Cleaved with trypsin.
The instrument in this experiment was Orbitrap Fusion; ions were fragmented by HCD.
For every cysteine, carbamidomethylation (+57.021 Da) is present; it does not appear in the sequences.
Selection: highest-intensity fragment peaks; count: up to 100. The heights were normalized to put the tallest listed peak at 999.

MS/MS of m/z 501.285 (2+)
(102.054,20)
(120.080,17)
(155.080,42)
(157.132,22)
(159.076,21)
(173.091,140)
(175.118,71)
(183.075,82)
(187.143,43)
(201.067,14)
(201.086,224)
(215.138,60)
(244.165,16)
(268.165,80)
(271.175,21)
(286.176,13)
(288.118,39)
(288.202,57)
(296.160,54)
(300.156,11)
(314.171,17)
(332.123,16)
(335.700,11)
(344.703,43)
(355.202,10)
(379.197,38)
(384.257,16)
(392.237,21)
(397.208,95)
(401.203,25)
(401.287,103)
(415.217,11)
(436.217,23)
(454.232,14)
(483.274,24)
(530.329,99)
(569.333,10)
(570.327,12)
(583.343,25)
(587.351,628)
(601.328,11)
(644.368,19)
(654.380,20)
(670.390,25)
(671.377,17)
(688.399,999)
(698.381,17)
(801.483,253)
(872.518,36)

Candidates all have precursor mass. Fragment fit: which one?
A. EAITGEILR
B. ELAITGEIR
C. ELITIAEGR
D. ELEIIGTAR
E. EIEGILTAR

The answer is A, EAITGEILR.

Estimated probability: 99%
Peaks accounted for: 102.054 (a_1+); 159.076 (internal TG); 173.091 (a_2+); 175.118 (y_1+); 183.075 (b_2-H2O+); 187.143 (internal IT-CO); 201.086 (b_2+); 215.138 (internal IT); 271.175 (y_2-NH3+); 286.176 (a_3+); 288.118 (internal TGE); 288.202 (y_2+); 296.160 (b_3-H2O+); 300.156 (internal GEI); 314.171 (b_3+); 335.700 (y_6-H2O++); 344.703 (y_6++); 384.257 (y_3-NH3+); 392.237 (y_7-H2O++); 397.208 (b_4-H2O+); 401.203 (internal ITGE); 401.287 (y_3+); 415.217 (b_4+); 454.232 (b_5-H2O+); 530.329 (y_4+); 570.327 (y_5-NH3+); 587.351 (y_5+); 670.390 (y_6-H2O+); 671.377 (y_6-NH3+); 688.399 (y_6+); 801.483 (y_7+); 872.518 (y_8+)